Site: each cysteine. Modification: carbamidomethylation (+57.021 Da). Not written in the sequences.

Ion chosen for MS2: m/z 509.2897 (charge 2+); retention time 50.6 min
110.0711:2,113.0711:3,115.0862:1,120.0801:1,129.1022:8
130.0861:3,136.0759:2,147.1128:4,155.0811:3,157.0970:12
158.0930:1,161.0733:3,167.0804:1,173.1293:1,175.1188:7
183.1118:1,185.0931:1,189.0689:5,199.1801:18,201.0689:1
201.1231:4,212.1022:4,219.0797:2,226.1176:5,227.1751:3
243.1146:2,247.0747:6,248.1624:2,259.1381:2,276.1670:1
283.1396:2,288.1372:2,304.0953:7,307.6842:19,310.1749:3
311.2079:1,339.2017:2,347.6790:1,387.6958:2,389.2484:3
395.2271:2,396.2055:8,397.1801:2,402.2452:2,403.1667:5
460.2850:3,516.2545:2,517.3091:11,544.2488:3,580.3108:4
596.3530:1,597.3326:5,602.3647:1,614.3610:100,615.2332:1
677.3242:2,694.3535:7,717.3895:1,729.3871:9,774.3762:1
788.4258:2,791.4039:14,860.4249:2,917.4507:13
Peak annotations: imm(F) (120.0801), y1-H2O (129.1022), y1-NH3 (130.0861), y1 (147.1128), a2 (199.1801), b2 (227.1751), y2 (248.1624), internal PNA (283.1396), y6^2 (347.6790), y7-NH3^2 (387.6958), y3 (395.2271), y7^2 (396.2055), internal PNAN (397.1801), internal PNANF (544.2488), y5 (580.3108), y6-NH3 (677.3242), y6 (694.3535), y7-NH3 (774.3762), y7 (791.4039)
Leading candidate: ILPNANFTK (0.99)
Molecular formula: C47H76N12O13; Explained intensity: 25%; Bond coverage: 6 of 8; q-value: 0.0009; Residues whose order the peaks leave open: A5-N6

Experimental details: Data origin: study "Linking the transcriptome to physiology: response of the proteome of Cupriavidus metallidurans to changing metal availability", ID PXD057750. In terms of species, the sample is from Cupriavidus metallidurans CH34. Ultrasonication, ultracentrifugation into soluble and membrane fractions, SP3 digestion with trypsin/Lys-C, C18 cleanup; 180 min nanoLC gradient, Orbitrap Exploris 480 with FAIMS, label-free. The digest was prepared with trypsin. Fragmentation was carried out by HCD, with Orbitrap Exploris 480 as the instrument.